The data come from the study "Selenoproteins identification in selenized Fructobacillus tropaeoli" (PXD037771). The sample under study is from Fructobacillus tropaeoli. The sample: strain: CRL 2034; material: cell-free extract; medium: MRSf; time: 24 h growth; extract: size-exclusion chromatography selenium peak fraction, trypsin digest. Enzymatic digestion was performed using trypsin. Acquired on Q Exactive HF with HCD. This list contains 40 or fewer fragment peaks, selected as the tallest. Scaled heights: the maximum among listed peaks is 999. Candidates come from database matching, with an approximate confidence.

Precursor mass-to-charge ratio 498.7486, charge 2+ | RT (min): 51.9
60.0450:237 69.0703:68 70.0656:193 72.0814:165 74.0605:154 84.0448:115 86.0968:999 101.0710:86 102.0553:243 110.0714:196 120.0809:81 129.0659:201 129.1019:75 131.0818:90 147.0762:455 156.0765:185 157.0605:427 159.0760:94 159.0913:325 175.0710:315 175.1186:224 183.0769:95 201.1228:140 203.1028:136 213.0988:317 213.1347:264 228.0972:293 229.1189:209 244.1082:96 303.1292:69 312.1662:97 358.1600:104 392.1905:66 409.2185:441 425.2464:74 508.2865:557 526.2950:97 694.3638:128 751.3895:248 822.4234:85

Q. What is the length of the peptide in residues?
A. Peptide length = 9 residues.

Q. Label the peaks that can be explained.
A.
| m/z | ion |
|---|---|
| 60.0450 | a1 |
| 72.0814 | immonium V |
| 101.0710 | internal-AG-CO |
| 120.0809 | immonium F |
| 129.0659 | internal-AG |
| 131.0818 | internal-SA-CO |
| 147.0762 | a2 |
| 157.0605 | b2-H2O |
| 159.0760 | internal-SA |
| 159.0913 | immonium W |
| 175.0710 | b2 |
| 175.1186 | y1 |
| 228.0972 | b3-H2O |
| 244.1082 | internal-GW |
| 303.1292 | b4 |
| 392.1905 | y3-NH3 |
| 409.2185 | y3 |
| 508.2865 | y4 |
| 694.3638 | y5 |
| 751.3895 | y6 |
| 822.4234 | y7 |

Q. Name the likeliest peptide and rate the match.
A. SSAGWVSFR
Confidence in the match: 99%

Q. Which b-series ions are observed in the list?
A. b2 and b4.

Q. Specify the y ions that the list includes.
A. y1, y3, y4, y5, y6 and y7.